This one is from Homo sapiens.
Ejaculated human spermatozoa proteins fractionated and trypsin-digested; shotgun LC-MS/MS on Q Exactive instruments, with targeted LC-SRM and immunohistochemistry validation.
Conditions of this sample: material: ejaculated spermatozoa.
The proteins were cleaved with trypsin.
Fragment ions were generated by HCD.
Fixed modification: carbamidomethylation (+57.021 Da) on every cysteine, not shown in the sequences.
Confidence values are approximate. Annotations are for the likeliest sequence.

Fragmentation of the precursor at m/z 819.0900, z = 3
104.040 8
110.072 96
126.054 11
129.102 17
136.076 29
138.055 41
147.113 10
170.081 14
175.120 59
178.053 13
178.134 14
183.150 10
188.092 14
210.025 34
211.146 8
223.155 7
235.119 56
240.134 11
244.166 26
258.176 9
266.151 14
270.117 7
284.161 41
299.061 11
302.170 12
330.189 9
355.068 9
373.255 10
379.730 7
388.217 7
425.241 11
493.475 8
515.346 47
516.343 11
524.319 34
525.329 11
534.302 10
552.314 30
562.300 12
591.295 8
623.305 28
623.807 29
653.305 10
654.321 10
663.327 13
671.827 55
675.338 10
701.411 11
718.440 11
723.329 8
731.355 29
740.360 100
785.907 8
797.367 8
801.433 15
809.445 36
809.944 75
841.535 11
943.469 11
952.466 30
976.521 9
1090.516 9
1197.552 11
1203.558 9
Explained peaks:
175.120	y1
515.346	y4
258.176	y4(2+)
701.411	y6
623.305	y10(2+)
671.827	y11(2+)
740.360	y12(2+)
952.466	y16(2+)
302.170	b3
552.314	b5
1090.516	y9-H2O
663.327	y11-NH3(2+)
731.355	y12-H2O(2+)
943.469	y16-H2O(2+)
284.161	b3-H2O
534.302	b5-H2O
524.319	a5
183.150	internal PI-CO
211.146	internal PI
235.119	internal HP
425.241	internal PIVN[+0.9840]
562.300	internal PIVN[+0.9840]H
110.072	imm. H
136.076	imm. Y
623.807	y10(2+) 13C
Sequence: LSTLHPIVN[+0.9840]HPHYEDADLRAR
Conf.: 85%
Elemental formula: C108H167N33O33 | Calculated mass: 2454.2404 Da | Error: +3.2 ppm | From protein: Probable C-mannosyltransferase DPY19L2 (DPY19L2, Q6NUT2) | Location: 649-669 | Order not shown by the fragments: L1-T3, L4-H5, P6-N9, H12-D15, A16-D17, L18-A20